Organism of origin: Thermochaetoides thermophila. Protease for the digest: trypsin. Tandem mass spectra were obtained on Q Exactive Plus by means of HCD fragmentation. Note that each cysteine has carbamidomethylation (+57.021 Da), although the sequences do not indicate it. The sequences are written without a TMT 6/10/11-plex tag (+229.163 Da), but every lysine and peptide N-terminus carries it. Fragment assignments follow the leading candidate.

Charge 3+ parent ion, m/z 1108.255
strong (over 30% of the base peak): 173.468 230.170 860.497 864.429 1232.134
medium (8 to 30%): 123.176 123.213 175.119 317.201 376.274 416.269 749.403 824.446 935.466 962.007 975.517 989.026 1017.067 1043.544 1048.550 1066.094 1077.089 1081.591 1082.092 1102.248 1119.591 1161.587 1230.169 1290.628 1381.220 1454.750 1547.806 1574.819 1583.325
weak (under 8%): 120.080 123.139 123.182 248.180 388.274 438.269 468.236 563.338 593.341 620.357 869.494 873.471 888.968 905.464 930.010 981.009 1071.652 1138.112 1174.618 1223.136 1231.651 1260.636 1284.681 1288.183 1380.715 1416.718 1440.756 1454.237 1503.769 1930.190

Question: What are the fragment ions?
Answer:
| m/z | ion |
|---|---|
| 175.119 | y1 +R |
| 593.341 | y5 |
| 860.497 | y8 +GPI |
| 975.517 | y9 +D |
| 1161.587 | y11 +GE |
| 1290.628 | y12 +E |
| 824.446 | y13 2+ +K |
| 888.968 | y14 2+ +E |
| 989.026 | y16 2+ +SI |
| 1138.112 | y19 2+ +ANL |
| 1230.169 | y21 2+ +AL |
| 1380.715 | y24 2+ +GED |
| 1454.237 | y25 2+ +F |
| 1503.769 | y26 2+ +V |
| 317.201 | b1 +S |
| 416.269 | b2 +V |
| 563.338 | b3 +F |
| 620.357 | b4 +G |
| 749.403 | b5 +E |
| 864.429 | b6 +D |
| 935.466 | b7 +A |
| 1048.550 | b8 +L |
| 1119.591 | b9 +A |
| 1017.067 | b15 2+ |
| 1081.591 | b16 2+ +E |
| 1174.618 | b18 2+ +GE |
| 1232.134 | b19 2+ +D |
| 1260.636 | b20 2+ +G |
| 1574.819 | b26 2+ |
| 1416.718 | b12-NH3 |
| 1223.136 | b19-H2O 2+ |
| 388.274 | a2 |
| 1102.248 | prec-H2O 3+ |
| 120.080 | imm. F |
| 230.170 | cleaved tag |
| 1082.092 | b16 2+ isotope |
| 1381.220 | y24 2+ isotope |
| 1454.750 | y25 2+ isotope |

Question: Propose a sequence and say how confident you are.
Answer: SVFGEDALANLSIEKEGEDGPITGFLR
Est. probability: 99%
Close rivals: -

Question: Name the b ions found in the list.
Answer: b1, b2, b3, b4, b5, b6, b7, b8, b9, b15, b16, b18, b19, b20 and b26.

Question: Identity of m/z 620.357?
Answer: The peak at m/z 620.357 is b4: the first 4 residues (SVFG), charge 1+.

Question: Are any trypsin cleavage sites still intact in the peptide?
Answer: The sequence shows 1: after K15.